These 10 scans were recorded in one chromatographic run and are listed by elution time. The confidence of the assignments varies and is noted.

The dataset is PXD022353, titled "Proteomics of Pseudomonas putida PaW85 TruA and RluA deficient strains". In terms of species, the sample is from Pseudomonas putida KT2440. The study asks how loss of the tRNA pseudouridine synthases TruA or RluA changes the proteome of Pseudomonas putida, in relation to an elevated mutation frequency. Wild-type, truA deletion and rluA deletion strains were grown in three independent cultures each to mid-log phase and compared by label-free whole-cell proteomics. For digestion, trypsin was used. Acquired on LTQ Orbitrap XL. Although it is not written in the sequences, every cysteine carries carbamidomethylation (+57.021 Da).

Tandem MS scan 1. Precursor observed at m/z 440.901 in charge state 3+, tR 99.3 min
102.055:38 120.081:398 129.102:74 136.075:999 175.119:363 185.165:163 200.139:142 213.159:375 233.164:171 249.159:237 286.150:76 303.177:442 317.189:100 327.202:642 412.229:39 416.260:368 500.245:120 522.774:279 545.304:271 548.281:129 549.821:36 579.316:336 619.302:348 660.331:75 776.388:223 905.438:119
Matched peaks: y1 +R (175.119), y2 +Q (303.177), y3 +L (416.260), y4 +E (545.304), y5 +D (660.331), y8^2 +RDL (522.774), y9^2 +I (579.316), b4 (548.281), b6 +LD (776.388), b7 +E (905.438), y2-NH3 (286.150), a2 (249.159), int(RDLD) (500.245), immonium E (102.055), immonium Y (136.075)
Proposed peptides:
#1 YIRDLDELQR	confident, 98%
Calculated mass: 1319.6834 Da; Explained intensity: 62%; Protein: Dual-action ribosomal maturation protein DarP (darP, Q88PA9)

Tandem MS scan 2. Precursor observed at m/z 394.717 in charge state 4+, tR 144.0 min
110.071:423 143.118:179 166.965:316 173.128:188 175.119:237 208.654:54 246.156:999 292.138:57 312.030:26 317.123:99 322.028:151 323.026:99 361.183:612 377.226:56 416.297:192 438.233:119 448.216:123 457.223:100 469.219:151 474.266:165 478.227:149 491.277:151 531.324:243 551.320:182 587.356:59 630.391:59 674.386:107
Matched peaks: y1 +R (175.119), y2 +A (246.156), y3 +D (361.183), y4 +L (474.266), y5 +I (587.356), y6 +S (674.386), y9^2 +GLH (491.277), immonium H (110.071)
Proposed peptides:
#1 NVHMLGLHSILDAR	confident, 99%
Calculated mass: 1574.8351 Da; Explained intensity: 52%; Protein: Mannosyltransferase (PP_1780, Q88LZ6)

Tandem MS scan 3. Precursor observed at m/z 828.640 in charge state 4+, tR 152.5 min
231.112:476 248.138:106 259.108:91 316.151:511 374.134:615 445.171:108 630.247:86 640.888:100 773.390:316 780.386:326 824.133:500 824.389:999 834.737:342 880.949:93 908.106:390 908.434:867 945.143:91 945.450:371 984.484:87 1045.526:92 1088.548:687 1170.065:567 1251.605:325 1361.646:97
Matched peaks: y3 +PAE (316.151), y8 (984.484), y13^2 (773.390), y15^2 +SK (880.949), y19^2 (1088.548), y20^2 +Y (1170.065), y20^3 (780.386), y21^2 +Y (1251.605), y21^3 (834.737), y23^2 +GY (1361.646), y23^3 (908.106), b2-NH3 (259.108), b3-NH3 (374.134), b4-NH3 (445.171), b6-NH3 (630.247), a2 (248.138), precursor-H2O^4 (824.133), precursor-NH3^4 (824.389), y23^3 iso1 (908.434)
Proposed peptides:
#1 QFDAQGYYYSAEQSKPDHLVFLRDHPAE	probable, 90%
Calculated mass: 3310.5320 Da; Explained intensity: 86%; Protein: UPF0246 protein PP_1289 (PP_1289, Q88NC3)

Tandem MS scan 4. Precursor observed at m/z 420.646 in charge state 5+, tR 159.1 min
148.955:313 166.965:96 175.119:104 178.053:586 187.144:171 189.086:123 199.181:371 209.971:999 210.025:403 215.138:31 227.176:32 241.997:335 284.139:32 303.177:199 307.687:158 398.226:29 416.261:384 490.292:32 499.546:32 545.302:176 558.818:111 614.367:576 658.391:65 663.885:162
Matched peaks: y1 +R (175.119), y3 +GA (303.177), y4 +L (416.261), y5 +E (545.302), y6 +L (658.391), y7^2 +H (398.226), y9^2 +AL (490.292), y10^2 +H (558.818), y12^2 +PL (663.885), a2 (189.086)
Proposed peptides:
#1 SETLLKTPLHALHLELGAR	confident, 99%
Calculated mass: 2098.1899 Da; Explained intensity: 25%; Protein: aminomethyltransferase (gcvT-I, Q88P67)

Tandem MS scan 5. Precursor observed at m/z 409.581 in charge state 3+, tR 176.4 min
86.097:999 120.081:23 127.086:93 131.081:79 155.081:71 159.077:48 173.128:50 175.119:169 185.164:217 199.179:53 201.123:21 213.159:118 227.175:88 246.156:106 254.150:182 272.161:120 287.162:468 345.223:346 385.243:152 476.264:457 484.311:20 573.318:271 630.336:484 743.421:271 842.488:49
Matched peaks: y1 +R (175.119), y2 +A (246.156), y3 +V (345.223), y4 +M (476.264), y5 +P (573.318), y5^2 (287.162), y6 +G (630.336), y7 +L (743.421), y8 +V (842.488), b2 +AS (159.077), b3 +I (272.161), b4 +L (385.243), b5 +V (484.311), b3-H2O (254.150), a2 (131.081), int(GP-CO) (127.086), int(GP) (155.081), int(SI-CO) (173.128), int(LV-CO) (185.164), int(IL-CO) (199.179), int(SI) (201.123), int(LV) (213.159), int(IL) (227.175), immonium L/I (86.097)
Proposed peptides:
#1 ASILVLGPMVAR	confident, 99%
Calculated mass: 1225.7217 Da; Explained intensity: 100%; Protein: UDP-N-acetylglucosamine 1-carboxyvinyltransferase (murA, Q88P88)

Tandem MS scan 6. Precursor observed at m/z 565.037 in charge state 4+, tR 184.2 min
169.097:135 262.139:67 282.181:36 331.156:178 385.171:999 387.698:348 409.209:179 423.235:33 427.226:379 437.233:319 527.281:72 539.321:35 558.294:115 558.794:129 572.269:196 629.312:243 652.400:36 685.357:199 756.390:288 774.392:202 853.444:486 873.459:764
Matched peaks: y2 +DK (262.139), y3 +F (409.209), y4 +Y (572.269), y5 +L (685.357), y6 +A (756.390), y7 +P (853.444), y7^2 (427.226), b6^2 (331.156), b7 +L (774.392), b7^2 (387.698), b8 +V (873.459), b8^2 (437.233), b12^2 (629.312), b10-H2O^2 (527.281), int(PA) (169.097), int(PAL) (282.181), int(PTAD) (385.171)
Proposed peptides:
#1 HGLSHELVPTADFPALYFDK	confident, 99%
Calculated mass: 2256.1215 Da; Explained intensity: 94%; Protein: N-carbamoyl-beta-alanine amidohydrolase/allantoine amidohydrolase 2 (hyuC, Q88FQ3)

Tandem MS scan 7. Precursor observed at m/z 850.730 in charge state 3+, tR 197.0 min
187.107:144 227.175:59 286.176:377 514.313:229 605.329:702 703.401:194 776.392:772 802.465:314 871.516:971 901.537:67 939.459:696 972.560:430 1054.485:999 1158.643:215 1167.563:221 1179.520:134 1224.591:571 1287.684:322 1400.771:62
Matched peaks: y5 (605.329), y7 +GN (776.392), y8 +Y (939.459), y9 +D (1054.485), y10 +L (1167.563), y11 +G (1224.591), b10 (1179.520)
Proposed peptides:
#1 WKQANMGFTDFGLDYGNPDFVK	probable, 90%
Calculated mass: 2549.1685 Da; Explained intensity: 55%; Protein: Acetolactate synthase (PP_1157, Q877U6)

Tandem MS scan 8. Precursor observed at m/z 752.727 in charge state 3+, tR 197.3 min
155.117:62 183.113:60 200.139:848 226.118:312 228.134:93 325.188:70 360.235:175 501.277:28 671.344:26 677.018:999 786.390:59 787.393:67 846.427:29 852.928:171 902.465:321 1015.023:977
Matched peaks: y3 +KGR (360.235), y7 (846.427), y15^2 (852.928), y16^2 +V (902.465), y18^2 +PQ (1015.023), y18^3 (677.018), b2 +NI (228.134), b3 +P (325.188), a2 (200.139), int(PQ) (226.118)
Proposed peptides:
#1 NIPQVCGSLKEALEELDKGR	probable, 90%
Calculated mass: 2255.1580 Da; Explained intensity: 93%; Protein: Glutamine synthetase (glnA, Q88CY3)

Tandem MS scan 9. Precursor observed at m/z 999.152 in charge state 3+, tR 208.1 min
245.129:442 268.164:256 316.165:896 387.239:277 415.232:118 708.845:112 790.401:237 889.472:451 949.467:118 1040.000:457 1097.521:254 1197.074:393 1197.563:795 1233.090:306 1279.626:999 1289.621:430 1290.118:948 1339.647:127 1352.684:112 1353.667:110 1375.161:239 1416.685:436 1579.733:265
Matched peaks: y8 (790.401), y9 +V (889.472), y13 (1279.626), y14^2 +H (708.845), b14 (1416.685), b27^2 (1353.667), int(PAV) (268.164)
Proposed peptides:
#1 YPAVNASIDGTDIVYHGFADVGVAVSSDR	possible, 60%
#2 another sequence or form	possible, 40%

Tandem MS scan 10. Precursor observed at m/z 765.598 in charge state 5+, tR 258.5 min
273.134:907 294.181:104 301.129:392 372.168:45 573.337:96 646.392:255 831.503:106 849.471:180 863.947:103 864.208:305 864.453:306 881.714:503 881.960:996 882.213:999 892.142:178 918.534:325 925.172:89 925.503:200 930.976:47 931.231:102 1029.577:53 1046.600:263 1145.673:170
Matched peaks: y2 +FK (294.181), y6 (646.392), y8 +GK (831.503), y9 +S (918.534), y10 +Q (1046.600), y11 +V (1145.673), y11^2 (573.337), y24^3 (892.142), y25^3 +V (925.172), b2 +NW (301.129), b3 +A (372.168), y10-NH3 (1029.577), a2 (273.134), y25^3 iso1 (925.503)
Proposed peptides:
#1 NWACYDKIVETLTRLEDDETLLVQSGKPVGVFK	probable, 90%
Calculated mass: 3822.9502 Da; Explained intensity: 47%; Protein: Urocanate hydratase (hutU, Q88CZ6)